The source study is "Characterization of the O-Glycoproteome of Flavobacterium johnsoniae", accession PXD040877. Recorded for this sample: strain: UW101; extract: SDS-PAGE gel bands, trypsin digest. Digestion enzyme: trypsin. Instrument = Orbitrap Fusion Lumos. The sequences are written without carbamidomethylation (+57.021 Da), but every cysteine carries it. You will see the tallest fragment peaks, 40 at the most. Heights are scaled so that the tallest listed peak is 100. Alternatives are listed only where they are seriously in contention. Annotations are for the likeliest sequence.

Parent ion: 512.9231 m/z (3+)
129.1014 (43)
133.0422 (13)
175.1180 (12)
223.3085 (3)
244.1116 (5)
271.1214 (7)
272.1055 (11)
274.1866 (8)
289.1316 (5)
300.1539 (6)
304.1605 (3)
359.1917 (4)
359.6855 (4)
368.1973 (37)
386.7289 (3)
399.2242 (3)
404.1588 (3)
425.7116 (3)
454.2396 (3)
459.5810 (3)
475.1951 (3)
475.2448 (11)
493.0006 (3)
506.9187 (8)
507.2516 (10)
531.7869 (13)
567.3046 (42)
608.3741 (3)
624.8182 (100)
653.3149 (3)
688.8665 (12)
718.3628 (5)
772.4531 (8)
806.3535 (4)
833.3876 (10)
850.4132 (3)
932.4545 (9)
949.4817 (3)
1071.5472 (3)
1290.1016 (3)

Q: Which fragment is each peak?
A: y1 = 175.1180 | y2 = 304.1605 | y5^2 = 368.1973 | y6 = 850.4132 | y6^2 = 425.7116 | y7 = 949.4817 | y7^2 = 475.2448 | y8^2 = 531.7869 | y9^2 = 567.3046 | y10^2 = 624.8182 | y11^2 = 688.8665 | y11^3 = 459.5810 | b2 = 289.1316 | b3 = 404.1588 | b4 = 475.1951 | y5-17 = 718.3628 | y5-18^2 = 359.1917 | y5-17^2 = 359.6855 | y6-17 = 833.3876 | y7-17 = 932.4545 | b2-18 = 271.1214 | b2-17 = 272.1055 | a1 = 133.0422 | prec-18^3 = 506.9187 | prec-17^3 = 507.2516 | int. DAI = 300.1539 | int. DAIV = 399.2242

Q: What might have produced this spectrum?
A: CKDAIVDQFRER 0.99